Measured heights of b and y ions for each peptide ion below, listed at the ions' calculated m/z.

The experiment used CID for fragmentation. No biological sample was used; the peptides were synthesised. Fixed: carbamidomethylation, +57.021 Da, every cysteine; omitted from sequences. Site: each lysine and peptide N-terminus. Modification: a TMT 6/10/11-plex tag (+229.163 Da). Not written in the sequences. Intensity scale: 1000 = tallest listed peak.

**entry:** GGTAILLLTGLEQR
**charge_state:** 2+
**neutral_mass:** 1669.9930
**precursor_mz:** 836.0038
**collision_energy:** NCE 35
1496.889 / 100 (b13)
1384.816 / 90 (y13)
1368.830 / 300 (b12)
1327.794 / 80 (y12)
1239.787 / 160 (b11)
1226.747 / 210 (y11)
1155.710 / 310 (y10)
1126.703 / 100 (b10)
1069.682 / 210 (b9)
1042.625 / 680 (y9)
968.634 / 490 (b8)
929.541 / 470 (y8)
855.550 / 760 (b7)
816.457 / 470 (y7)
742.466 / 1000 (b6)
703.373 / 390 (y6)
629.382 / 850 (b5)
602.326 / 280 (y5)
545.304 / 40 (y4)
516.298 / 600 (b4)
445.261 / 240 (b3)
432.220 / 30 (y3)
344.213 / 70 (b2)
303.178 / 320 (y2)
287.192 / 60 (b1)
END

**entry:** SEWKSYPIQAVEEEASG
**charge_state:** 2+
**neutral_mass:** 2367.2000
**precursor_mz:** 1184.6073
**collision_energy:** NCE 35
1922.970 / 30 (y15)
1877.021 / 20 (b12)
1747.978 / 70 (b11)
1736.890 / 20 (y14)
1648.910 / 70 (b10)
1577.873 / 100 (b9)
1449.814 / 160 (b8)
1336.730 / 10 (b7)
1292.600 / 30 (y12)
1239.677 / 370 (b6)
1147.091 / 500 (b16++)
1129.537 / 90 (y11)
1103.575 / 460 (b15++)
1076.614 / 80 (b5)
1068.057 / 1000 (b14++)
1026.510 / 20 (y16++)
1003.535 / 250 (b13++)
989.582 / 130 (b4)
961.989 / 10 (y15++)
939.014 / 500 (b12++)
919.400 / 20 (y9)
874.493 / 430 (b11++)
824.959 / 350 (b10++)
789.440 / 250 (b9++)
725.411 / 70 (b8++)
632.324 / 30 (b3)
621.236 / 20 (y6)
446.245 / 30 (b2)
END

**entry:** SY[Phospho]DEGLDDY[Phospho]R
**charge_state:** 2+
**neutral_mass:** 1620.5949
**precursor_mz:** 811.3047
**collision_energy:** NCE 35
1447.490 / 40 (b9)
1305.407 / 20 (y9)
1204.461 / 940 (b8)
1089.434 / 440 (b7)
1062.378 / 50 (y8)
974.407 / 170 (b6)
947.351 / 230 (y7)
861.323 / 70 (b5)
818.308 / 130 (y6)
804.301 / 80 (b4)
761.287 / 50 (y5)
675.259 / 770 (b3)
653.207 / 10 (y9++)
648.203 / 120 (y4)
560.232 / 30 (b2)
533.176 / 320 (y3)
474.179 / 10 (y7++)
418.149 / 1000 (y2)
317.202 / 20 (b1)
END

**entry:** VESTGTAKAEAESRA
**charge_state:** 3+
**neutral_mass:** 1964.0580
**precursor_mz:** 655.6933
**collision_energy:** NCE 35
1090.605 / 10 (y8)
875.467 / 30 (b7)
860.462 / 60 (b13++)
818.921 / 230 (y14++)
816.946 / 1000 (b12++)
804.430 / 30 (b6)
754.399 / 200 (y13++)
752.425 / 220 (b11++)
733.348 / 50 (y7)
716.906 / 470 (b10++)
710.883 / 30 (y12++)
703.382 / 80 (b5)
662.310 / 20 (y6)
646.361 / 40 (b4)
631.849 / 1000 (y10++)
616.866 / 230 (b8++)
581.325 / 30 (y9++)
545.313 / 60 (b3)
533.268 / 140 (y5)
462.231 / 20 (y4)
458.281 / 100 (b2)
333.188 / 260 (y3)
329.239 / 50 (b1)
END

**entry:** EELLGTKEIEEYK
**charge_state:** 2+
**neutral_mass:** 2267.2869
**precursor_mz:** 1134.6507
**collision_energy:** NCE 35
1910.089 / 100 (y12)
1893.026 / 270 (b12)
1781.046 / 150 (y11)
1729.962 / 380 (b11)
1667.962 / 230 (y10)
1600.920 / 520 (b10)
1554.878 / 1000 (y9)
1497.856 / 170 (y8)
1471.877 / 280 (b9)
1396.809 / 260 (y7)
1358.793 / 430 (b8)
1229.751 / 170 (b7)
1039.551 / 230 (y6)
955.548 / 650 (y12++)
947.016 / 320 (b12++)
910.508 / 380 (y5)
891.027 / 350 (y11++)
872.493 / 110 (b6)
865.485 / 250 (b11++)
834.485 / 190 (y10++)
800.964 / 140 (b10++)
797.424 / 310 (y4)
777.943 / 240 (y9++)
771.445 / 150 (b5)
749.432 / 110 (y8++)
736.442 / 60 (b9++)
714.424 / 450 (b4)
698.908 / 60 (y7++)
679.900 / 100 (b8++)
668.382 / 390 (y3)
601.339 / 460 (b3)
539.339 / 490 (y2)
488.255 / 450 (b2)
376.276 / 310 (y1)
359.213 / 110 (b1)
END

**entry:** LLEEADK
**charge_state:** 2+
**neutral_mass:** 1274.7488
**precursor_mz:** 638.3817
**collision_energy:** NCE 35
933.509 / 430 (y6)
900.488 / 870 (b6)
820.425 / 290 (y5)
785.461 / 110 (b5)
714.424 / 290 (b4)
691.382 / 320 (y4)
585.381 / 380 (b3)
562.340 / 300 (y3)
491.303 / 110 (y2)
456.338 / 260 (b2)
376.276 / 1000 (y1)
343.254 / 370 (b1)
END

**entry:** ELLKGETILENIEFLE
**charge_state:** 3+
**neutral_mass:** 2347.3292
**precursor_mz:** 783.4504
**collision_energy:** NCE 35
1101.145 / 60 (b15++)
1044.603 / 1000 (b14++)
1006.509 / 20 (y8)
971.069 / 880 (b13++)
939.027 / 20 (y14++)
906.548 / 350 (b12++)
893.425 / 30 (y7)
850.006 / 140 (b11++)
792.984 / 120 (b10++)
764.383 / 30 (y6)
728.463 / 200 (b9++)
671.921 / 200 (b8++)
650.340 / 10 (y5)
615.379 / 30 (b7++)
564.855 / 40 (b6++)
537.255 / 40 (y4)
472.297 / 40 (b2)
408.213 / 30 (y3)
261.145 / 50 (y2)
END

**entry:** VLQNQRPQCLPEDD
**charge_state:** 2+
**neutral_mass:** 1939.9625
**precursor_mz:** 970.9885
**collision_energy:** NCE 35
1612.738 / 120 (y13)
1499.654 / 30 (y12)
1466.810 / 170 (b10)
1371.596 / 70 (y11)
1353.726 / 30 (b9)
1257.553 / 10 (y10)
1193.695 / 40 (b8)
1129.494 / 60 (y9)
904.470 / 1000 (b13++)
846.956 / 320 (b12++)
812.483 / 60 (b5)
782.435 / 30 (b11++)
750.331 / 10 (y12++)
748.282 / 20 (y6)
733.909 / 340 (b10++)
684.424 / 50 (b4)
677.367 / 160 (b9++)
597.351 / 30 (b8++)
588.251 / 40 (y5)
570.381 / 70 (b3)
475.167 / 120 (y4)
442.323 / 50 (b2)
329.239 / 60 (b1)
END

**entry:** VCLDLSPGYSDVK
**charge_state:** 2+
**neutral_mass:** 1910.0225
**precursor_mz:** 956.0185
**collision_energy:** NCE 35
1582.798 / 180 (y12)
1535.761 / 110 (b12)
1436.693 / 550 (b11)
1422.768 / 70 (y11)
1321.666 / 40 (b10)
1309.684 / 160 (y10)
1234.634 / 90 (b9)
1194.657 / 590 (y9)
1081.573 / 310 (y8)
1071.571 / 40 (b8)
1014.549 / 10 (b7)
994.541 / 860 (y7)
917.496 / 700 (b6)
897.488 / 90 (y6)
840.466 / 50 (y5)
830.464 / 350 (b5)
717.380 / 1000 (b4)
677.403 / 110 (y4)
602.353 / 90 (b3)
590.371 / 70 (y3)
489.269 / 110 (b2)
475.344 / 610 (y2)
376.276 / 160 (y1)
329.239 / 90 (b1)
END

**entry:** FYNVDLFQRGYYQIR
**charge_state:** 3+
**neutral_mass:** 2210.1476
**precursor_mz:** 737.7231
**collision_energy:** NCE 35
1256.651 / 10 (b8)
1128.593 / 20 (b7)
1019.025 / 70 (b14++)
981.524 / 70 (b6)
962.483 / 120 (b13++)
917.965 / 60 (y14++)
898.454 / 100 (b12++)
868.440 / 640 (b5)
836.434 / 30 (y13++)
816.922 / 70 (b11++)
799.410 / 110 (y6)
753.413 / 40 (b4)
742.388 / 10 (y5)
729.878 / 10 (y11++)
706.880 / 50 (b9++)
672.365 / 1000 (y10++)
654.345 / 60 (b3)
615.823 / 10 (y9++)
579.325 / 30 (y4)
542.288 / 20 (y8++)
540.302 / 30 (b2)
478.259 / 20 (y7++)
416.262 / 10 (y3)
377.239 / 40 (b1)
END